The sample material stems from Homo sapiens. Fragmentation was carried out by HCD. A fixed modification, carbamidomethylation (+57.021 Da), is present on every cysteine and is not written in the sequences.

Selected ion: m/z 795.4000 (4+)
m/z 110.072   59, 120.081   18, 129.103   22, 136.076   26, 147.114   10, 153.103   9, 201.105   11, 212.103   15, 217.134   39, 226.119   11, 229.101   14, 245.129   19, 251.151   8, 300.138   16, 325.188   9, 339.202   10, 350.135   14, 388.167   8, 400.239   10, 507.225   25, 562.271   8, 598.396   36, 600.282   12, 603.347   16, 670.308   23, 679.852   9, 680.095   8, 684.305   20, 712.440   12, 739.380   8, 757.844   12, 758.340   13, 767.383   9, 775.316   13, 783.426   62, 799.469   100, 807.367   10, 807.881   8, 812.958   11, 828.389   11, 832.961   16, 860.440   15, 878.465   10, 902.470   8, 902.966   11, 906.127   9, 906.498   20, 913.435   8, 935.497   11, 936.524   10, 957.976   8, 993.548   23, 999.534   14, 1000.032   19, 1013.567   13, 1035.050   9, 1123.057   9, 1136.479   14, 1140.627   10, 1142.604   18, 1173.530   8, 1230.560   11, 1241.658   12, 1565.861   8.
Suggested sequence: ADYLHLDVMDGHFVPNITFGHPVVESLR
Confidence in the match: 99%
Modifications: none
Molecular formula: C145H216N38O41S
Mass error: +0.1 ppm
Backbone bonds with an ion: 15 of 27
Measured neutral mass: 3177.571 Da
Order not fixed by the main ion series: A1-Y3, L6-D7, V8-D10, P15-I17, P22-V23, V24-R28
Labelled peaks:
y5: 603.347
y7: 799.469
y7++: 400.239
y8: 936.524
y9: 993.548
y10: 1140.627
y11: 1241.658
y14: 1565.861
y14++: 783.426
y15++: 832.961
y16++: 906.498
y23+++: 860.440
y24+++: 906.127
b3: 350.135
b5: 600.282
b7: 828.389
b10: 1173.530
b11: 1230.560
b12++: 684.305
b13++: 757.844
b14++: 807.367
internal PN: 212.103
internal LH: 251.151
internal PNI: 325.188
H immonium: 110.072
F immonium: 120.081
Y immonium: 136.076
b13++ isotope: 758.340